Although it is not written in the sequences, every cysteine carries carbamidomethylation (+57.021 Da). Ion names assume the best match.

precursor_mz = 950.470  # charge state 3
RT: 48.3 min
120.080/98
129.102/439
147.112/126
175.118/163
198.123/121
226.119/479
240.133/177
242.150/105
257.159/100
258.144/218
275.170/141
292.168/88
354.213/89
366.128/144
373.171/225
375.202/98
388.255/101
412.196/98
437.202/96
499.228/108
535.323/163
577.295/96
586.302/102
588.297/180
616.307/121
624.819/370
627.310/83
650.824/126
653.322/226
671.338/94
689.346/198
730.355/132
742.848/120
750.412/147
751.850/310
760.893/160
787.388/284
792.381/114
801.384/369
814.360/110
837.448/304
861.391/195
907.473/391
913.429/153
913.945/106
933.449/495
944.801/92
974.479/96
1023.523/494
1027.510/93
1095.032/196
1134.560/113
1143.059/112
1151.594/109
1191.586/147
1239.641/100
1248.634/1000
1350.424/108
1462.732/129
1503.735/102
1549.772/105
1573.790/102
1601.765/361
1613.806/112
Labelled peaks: {"y1": 147.112, "y2": 275.170, "y3": 388.255, "y4": 535.323, "y6": 750.412, "y7": 837.448, "y8": 1023.523, "y9": 1151.594, "y10": 1248.634, "y10++": 624.819, "y12": 1462.732, "y13": 1549.772, "b2": 258.144, "b3": 373.171, "b5": 588.297, "b6": 689.346, "b10++": 586.302, "b11++": 650.824, "b13++": 751.850, "b14": 1601.765, "b14++": 801.384, "b16++": 913.945, "y1-H2O": 129.102, "y2-H2O": 257.159, "y9-NH3": 1134.560, "y10-NH3++": 616.307, "b2-H2O": 240.133, "b6-H2O": 671.338, "b10-H2O++": 577.295, "b13-H2O++": 742.848, "b14-H2O++": 792.381, "precursor-NH3+++": 944.801, "int(PQ-CO)": 198.123, "int(PQ)": 226.119, "int(LQ)": 242.150, "int(PQK)": 354.213, "int(PQW)": 412.196, "int(PQWS)": 499.228, "imm F": 120.080}
Candidate sequences:
- KEDSKTPQKEESDVPQWSSQFLQK	99%
Modifications: none; Formula: C124H193N33O44; Monoisotopic mass: 2848.3879 Da; Explained intensity: 67%; Bonds covered: 17 of 23; From protein: Abasic site processing protein HMCES (HMCES, Q96FZ2); Location: 298-321; Protein's organism: Homo sapiens; Measured neutral mass: 2848.388 Da; Order taken from the database: K1-E2, S4-K5, P7-E10, S19-Q20

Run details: Source species: Homo sapiens. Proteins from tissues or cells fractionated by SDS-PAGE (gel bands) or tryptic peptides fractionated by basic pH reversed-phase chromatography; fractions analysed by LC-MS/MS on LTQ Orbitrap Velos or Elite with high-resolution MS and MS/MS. Experimental condition: clinical group: histologically normal; time: fetal; material: ovary; extract: basic reversed-phase peptide fractionation; method: basic reversed-phase fractionation, LTQ Orbitrap Elite; fraction: 10. Proteolysis: trypsin. Peptide fragmentation: HCD.